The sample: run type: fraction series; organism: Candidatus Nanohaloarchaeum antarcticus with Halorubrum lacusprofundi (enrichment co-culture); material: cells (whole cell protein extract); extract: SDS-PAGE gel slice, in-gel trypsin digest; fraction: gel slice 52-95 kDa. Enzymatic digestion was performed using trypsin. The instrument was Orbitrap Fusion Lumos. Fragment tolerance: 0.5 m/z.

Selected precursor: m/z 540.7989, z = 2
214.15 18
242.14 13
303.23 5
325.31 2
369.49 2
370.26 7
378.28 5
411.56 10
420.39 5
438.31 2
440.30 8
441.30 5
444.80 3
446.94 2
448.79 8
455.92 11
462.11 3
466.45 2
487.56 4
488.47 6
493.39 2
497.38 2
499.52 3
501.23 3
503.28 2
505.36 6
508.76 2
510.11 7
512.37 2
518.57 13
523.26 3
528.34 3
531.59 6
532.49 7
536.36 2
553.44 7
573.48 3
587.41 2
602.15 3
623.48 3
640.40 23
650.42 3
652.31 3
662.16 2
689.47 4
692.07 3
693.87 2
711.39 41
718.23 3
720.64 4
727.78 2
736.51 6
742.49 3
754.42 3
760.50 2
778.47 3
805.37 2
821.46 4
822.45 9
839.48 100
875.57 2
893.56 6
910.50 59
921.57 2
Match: [+57.0215]-IAQASLHGAR
Est. probability: 75%
Peak labels: 214.15 a(2); 242.14 b(2); 303.23 y(3); 370.26 b(3); 411.56 y(8)-H2O++; 440.30 y(4); 441.30 b(4); 455.92 y(9)++; 528.34 b(5); 536.36 y(5)-NH3; 553.44 y(5); 640.40 y(6); 711.39 y(7); 760.50 b(7)-H2O; 778.47 b(7); 821.46 y(8)-H2O; 822.45 y(8)-NH3; 839.48 y(8); 893.56 y(9)-NH3; 910.50 y(9)